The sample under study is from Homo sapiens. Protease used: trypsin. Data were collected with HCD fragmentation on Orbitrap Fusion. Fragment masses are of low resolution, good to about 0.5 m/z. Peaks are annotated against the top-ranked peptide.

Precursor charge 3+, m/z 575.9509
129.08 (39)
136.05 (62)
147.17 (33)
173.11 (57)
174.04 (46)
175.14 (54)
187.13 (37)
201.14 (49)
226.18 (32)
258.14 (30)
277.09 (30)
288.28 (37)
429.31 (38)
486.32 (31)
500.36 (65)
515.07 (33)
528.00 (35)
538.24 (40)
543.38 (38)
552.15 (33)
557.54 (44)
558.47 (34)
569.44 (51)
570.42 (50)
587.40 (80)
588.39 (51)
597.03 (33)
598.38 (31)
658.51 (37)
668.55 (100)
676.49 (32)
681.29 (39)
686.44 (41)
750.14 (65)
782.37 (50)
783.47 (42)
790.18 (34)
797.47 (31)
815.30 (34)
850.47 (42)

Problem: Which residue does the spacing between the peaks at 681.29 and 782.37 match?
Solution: Spacing 101.08 -> threonine (T), residue mass 101.05.

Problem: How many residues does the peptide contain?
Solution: It contains 15 residues.

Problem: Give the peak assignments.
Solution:
| m/z | ion |
|---|---|
| 147.17 | y1 |
| 552.15 | y5 |
| 681.29 | y6 |
| 782.37 | y7 |
| 486.32 | b4 |
| 587.40 | b5 |
| 686.44 | b6 |
| 129.08 | a1 or y1-H2O |

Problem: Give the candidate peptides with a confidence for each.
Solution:
* RLSETVEETEGNSFK, probability 99%